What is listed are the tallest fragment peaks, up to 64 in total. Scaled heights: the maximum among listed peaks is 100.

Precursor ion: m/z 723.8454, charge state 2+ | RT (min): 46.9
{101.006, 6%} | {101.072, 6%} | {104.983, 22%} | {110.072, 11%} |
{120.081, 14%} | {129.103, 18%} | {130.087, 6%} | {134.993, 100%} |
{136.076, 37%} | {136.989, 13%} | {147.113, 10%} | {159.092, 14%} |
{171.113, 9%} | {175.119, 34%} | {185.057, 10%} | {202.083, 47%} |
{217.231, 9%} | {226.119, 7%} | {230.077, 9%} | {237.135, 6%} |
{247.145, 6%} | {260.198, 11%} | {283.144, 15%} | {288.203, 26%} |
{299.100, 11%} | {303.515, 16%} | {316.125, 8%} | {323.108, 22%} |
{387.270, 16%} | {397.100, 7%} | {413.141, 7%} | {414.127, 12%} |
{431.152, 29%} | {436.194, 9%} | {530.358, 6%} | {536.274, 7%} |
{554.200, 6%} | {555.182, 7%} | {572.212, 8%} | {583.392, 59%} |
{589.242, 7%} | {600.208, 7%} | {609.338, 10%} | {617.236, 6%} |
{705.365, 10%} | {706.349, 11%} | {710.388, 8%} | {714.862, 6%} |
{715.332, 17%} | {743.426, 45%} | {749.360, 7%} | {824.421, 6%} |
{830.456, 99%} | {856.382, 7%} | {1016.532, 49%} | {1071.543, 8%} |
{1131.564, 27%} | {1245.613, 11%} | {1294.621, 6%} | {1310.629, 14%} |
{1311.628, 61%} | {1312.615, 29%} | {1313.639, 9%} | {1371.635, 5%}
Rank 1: SNNDWSC[Carbamidomethyl]PVVIR (0.99)
Modified residues: carbamidomethylation on C7 | Molecular formula: C61H95N19O20S | Intensity explained: 48% | Cleavages seen: 9 of 11 | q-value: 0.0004 | Protein match: Alpha-ketoacid dehydrogenase subunit beta (KB449_10445, A0ABT6THG0) | Protein positions: 105-116 | Neutral mass: 1445.676 Da | Order not fixed by the main ion series: S1-N2, P8-V9
Fragment annotation:
175.119	y1
288.203	y2
387.270	y3
583.392	y5
743.426	y6
830.456	y7
1016.532	y8
1131.564	y9
1245.613	y10
202.083	b2
316.125	b3
431.152	b4
617.236	b5
185.057	b2-NH3
299.100	b3-NH3
413.141	b4-H2O
414.127	b4-NH3
600.208	b5-NH3
715.332	parent-NH3^2
230.077	int ND
159.092	imm W

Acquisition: Source species: Cohnella sp. Conditions of this sample: strain: 56 VKM B-36720; genome: JAZDQE000000000; material: culture supernatant (secretome); extract: in-gel tryptic digest. The proteins had been digested by trypsin. Acquired on Q Exactive HF with HCD.